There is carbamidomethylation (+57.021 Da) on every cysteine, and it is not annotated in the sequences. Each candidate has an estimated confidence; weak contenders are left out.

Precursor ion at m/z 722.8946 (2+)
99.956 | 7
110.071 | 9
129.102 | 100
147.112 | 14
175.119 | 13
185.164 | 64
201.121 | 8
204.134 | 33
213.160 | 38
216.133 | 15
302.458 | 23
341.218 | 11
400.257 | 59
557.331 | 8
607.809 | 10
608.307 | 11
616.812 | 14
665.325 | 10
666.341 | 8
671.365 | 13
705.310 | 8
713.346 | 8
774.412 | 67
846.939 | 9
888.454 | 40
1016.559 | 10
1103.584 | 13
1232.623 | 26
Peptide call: IVESKNPNYPVGK
Assignment confidence: 99%
Could also be: none
Formula: C65H105N17O20
Calculated monoisotopic mass: 1443.7722 Da
Explained intensity: 84%
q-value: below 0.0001
Fragment matches: [(129.102, "y1-18"), (147.112, "y1"), (185.164, "a2"), (204.134, "y2"), (213.160, "b2"), (216.133, "int SK"), (400.257, "y4"), (557.331, "b5"), (607.809, "y11-18(2+)"), (608.307, "y11-17(2+)"), (616.812, "y11(2+)"), (666.341, "y12(2+)"), (671.365, "b6"), (774.412, "y7"), (888.454, "y8"), (1016.559, "y9"), (1103.584, "y10"), (1232.623, "y11")]

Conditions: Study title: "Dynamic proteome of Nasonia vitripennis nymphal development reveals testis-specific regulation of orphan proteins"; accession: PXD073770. Sample origin: Nasonia vitripennis. Protease for the digest: trypsin. MS used: Q Exactive HF.